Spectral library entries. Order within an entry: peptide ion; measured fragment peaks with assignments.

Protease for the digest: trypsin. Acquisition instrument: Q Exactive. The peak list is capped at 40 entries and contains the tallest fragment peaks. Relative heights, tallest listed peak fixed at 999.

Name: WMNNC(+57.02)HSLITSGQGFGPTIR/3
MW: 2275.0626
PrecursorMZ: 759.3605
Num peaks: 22
159.091 31 imm(W)
170.060 11
290.133 19 a2
436.720 19
465.674 21 b7(2+)
486.304 27 y4
503.218 264
508.722 22
543.326 353 y5
545.870 24
660.354 70
690.395 219 y6
747.413 876 y7
872.433 279
875.467 197 y8
932.490 538 y9
1019.527 857 y10
1027.407 152
1043.425 123 b8
1120.574 999 y11
1139.497 99
1434.782 176
ID confidence: 99%

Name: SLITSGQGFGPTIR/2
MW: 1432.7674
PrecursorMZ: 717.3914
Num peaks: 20
173.128 36 a2
201.123 45 b2
215.139 12 internal IT
314.207 13 b3
486.302 28 y4
526.301 11 y5-17
543.325 151 y5
690.396 76 y6
707.313 15
747.413 345 y7
875.465 117 y8
921.451 16
924.476 14
932.492 522 y9
1002.497 22 y10-17
1019.524 664 y10
1103.547 27 y11-17
1112.527 21
1120.570 999 y11
1233.650 96 y12
ID confidence: 99%